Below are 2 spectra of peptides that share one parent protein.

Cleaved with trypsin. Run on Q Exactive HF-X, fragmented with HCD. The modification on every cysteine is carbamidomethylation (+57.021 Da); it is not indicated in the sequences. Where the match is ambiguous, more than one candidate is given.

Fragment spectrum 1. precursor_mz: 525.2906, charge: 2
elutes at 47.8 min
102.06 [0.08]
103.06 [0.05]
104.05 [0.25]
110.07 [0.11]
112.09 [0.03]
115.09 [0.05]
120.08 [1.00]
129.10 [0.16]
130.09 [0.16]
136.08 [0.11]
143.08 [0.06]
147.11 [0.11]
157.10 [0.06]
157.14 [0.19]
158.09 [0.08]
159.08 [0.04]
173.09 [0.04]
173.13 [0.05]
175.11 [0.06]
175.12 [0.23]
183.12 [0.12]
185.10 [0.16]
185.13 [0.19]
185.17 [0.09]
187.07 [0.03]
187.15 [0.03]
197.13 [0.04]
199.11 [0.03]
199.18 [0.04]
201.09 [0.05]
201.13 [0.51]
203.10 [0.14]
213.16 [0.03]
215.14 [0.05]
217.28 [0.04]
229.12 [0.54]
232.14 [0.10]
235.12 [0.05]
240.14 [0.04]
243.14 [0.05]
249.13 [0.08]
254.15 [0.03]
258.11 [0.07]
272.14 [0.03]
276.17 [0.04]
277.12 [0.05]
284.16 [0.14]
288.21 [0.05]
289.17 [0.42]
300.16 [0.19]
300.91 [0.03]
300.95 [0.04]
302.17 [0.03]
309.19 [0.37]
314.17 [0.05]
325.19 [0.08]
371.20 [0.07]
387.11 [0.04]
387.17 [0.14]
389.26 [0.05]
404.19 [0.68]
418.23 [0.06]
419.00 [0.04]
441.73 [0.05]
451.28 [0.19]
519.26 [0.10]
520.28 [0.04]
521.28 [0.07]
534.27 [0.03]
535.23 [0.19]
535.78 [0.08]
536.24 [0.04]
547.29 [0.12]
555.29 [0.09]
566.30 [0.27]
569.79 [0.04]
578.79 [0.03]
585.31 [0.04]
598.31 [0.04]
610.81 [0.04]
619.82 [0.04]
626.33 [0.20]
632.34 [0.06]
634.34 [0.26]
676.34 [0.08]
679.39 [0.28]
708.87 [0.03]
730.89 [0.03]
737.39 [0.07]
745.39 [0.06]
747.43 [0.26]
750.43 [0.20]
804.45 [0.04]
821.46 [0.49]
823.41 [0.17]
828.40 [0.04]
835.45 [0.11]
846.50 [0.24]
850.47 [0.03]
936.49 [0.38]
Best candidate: IDAAIDYLR
How sure: secure, 99%
Ion assignments: b2 229.12; a2 201.13; y7 821.46; y8 936.49; y5 679.39; y4 566.30; y1 175.12; y6 750.43; y3 451.28; b3 300.16; imm. Y 136.08; y1-NH3 158.09; b4 371.20; internal-DAA 258.11; y2 288.21; imm. R-NH3 112.09

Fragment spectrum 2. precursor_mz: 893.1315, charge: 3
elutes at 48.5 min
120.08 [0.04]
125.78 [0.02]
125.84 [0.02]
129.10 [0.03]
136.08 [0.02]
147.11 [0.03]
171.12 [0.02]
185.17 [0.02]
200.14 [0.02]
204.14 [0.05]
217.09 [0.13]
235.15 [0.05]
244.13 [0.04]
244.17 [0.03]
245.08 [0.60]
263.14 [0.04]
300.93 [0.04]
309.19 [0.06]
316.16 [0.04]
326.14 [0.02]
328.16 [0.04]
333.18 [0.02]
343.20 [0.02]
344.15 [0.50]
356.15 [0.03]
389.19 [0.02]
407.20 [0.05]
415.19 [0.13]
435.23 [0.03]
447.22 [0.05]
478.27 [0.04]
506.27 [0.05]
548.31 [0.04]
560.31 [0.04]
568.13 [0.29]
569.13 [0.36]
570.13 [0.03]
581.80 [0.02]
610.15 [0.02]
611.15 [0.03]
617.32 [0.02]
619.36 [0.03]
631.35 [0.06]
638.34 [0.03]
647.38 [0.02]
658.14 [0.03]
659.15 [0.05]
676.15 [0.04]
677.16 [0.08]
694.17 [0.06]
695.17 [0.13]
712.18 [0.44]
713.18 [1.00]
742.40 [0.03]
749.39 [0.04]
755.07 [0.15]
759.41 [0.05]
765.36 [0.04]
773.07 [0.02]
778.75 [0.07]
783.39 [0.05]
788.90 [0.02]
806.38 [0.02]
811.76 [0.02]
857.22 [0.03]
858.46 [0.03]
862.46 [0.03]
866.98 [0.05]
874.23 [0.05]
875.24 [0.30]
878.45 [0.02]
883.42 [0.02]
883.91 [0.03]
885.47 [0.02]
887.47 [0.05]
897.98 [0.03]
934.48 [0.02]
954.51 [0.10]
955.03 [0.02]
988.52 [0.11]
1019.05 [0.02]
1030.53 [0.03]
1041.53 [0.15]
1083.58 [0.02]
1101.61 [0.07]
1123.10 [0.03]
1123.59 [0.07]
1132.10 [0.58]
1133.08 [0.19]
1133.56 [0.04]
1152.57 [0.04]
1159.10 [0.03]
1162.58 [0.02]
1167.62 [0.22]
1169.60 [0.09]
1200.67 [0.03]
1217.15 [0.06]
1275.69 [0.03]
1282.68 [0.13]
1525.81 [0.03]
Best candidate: DEVAPEELAHEKEVLTQQALNEGK
How sure: secure, 99%
Ion assignments: b2 245.08; y20^2+ 1132.10; b3 344.15; y21^2+ 1167.62; a2 217.09; b4 415.19; y9 988.52; y21^3+ 778.75; y20-NH3^2+ 1123.59; y10 1101.61; y22^2+ 1217.15; y6 631.35; y4 447.22; y7 759.41; y8 887.47; y2 204.14; y5 560.31; a3 316.16; y20-H2O^2+ 1123.10; y1-H2O 129.10; y1 147.11; y15^2+ 862.46; y16^2+ 897.98; y21-NH3^2+ 1159.10; internal-PEE 356.15; y11 1200.67; b3-H2O 326.14; internal-LTQ 343.20; y3 333.18; y19^2+ 1083.58; b8 883.42; y18^2+ 1019.05

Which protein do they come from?
Elongation factor Ts (tsf, A0A1D2K631, Brochothrix thermosphacta).

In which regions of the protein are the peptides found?
IDAAIDYLR (34-42), DEVAPEELAHEKEVLTQQALNEGK (196-219).

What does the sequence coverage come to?
33/294 residues (11%).